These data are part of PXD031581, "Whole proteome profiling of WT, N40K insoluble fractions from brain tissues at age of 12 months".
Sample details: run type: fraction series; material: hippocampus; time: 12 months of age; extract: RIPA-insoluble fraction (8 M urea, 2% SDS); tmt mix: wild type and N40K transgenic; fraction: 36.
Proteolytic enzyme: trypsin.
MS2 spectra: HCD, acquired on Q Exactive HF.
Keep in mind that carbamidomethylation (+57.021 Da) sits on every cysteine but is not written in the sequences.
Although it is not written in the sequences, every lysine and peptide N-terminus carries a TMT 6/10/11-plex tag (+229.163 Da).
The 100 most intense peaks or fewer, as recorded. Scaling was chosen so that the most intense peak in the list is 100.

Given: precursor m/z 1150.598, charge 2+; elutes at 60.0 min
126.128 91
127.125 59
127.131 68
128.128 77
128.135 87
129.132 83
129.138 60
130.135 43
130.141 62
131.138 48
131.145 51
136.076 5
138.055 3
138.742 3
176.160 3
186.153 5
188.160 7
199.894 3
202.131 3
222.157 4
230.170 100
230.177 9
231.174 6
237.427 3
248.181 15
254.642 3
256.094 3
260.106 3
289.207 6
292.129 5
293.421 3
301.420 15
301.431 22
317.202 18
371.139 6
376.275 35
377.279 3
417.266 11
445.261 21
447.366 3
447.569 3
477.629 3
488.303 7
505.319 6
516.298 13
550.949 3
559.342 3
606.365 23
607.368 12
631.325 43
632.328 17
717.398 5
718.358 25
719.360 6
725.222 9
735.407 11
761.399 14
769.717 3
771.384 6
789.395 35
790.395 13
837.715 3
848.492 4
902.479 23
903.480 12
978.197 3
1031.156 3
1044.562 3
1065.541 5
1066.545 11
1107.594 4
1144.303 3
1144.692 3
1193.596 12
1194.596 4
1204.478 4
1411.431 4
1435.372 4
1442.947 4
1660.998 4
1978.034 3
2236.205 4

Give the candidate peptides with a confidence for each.
* SQADSALYQMQLETEK: 99%

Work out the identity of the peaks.
tag reporter (126.128); tag reporter (127.125); tag reporter (127.131); tag reporter (128.128); tag reporter (128.135); tag reporter (129.132); tag reporter (129.138); tag reporter (130.135); tag reporter (130.141); tag reporter (131.138); tag reporter (131.145); immonium Y (136.076); cleaved tag (230.170); cleaved tag iso1 (231.174); int(QM) (260.106); a(1)+ (289.207); int(YQ) (292.129); b(1)+ (317.202); y(1)+ (376.275); y(1)+ iso1 (377.279); a(2)+ (417.266); b(2)+ (445.261); a(3)+ (488.303); y(2)+ (505.319); b(3)+ (516.298); y(3)+ (606.365); y(3)+ iso1 (607.368); b(4)+ (631.325); b(4)+ iso1 (632.328); y(4)-H2O+ (717.398); b(5)+ (718.358); b(5)+ iso1 (719.360); y(4)+ (735.407); a(6)+ (761.399); b(6)-H2O+ (771.384); b(6)+ (789.395); b(6)+ iso1 (790.395); y(5)+ (848.492); b(7)+ (902.479); b(7)+ iso1 (903.480); b(8)+ (1065.541); y(7)+ (1107.594); b(9)+ (1193.596); b(9)+ iso1 (1194.596)

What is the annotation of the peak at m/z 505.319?
The peak at m/z 505.319 belongs to y(2)+, i.e. the last 2 residues (EK), charge 1+.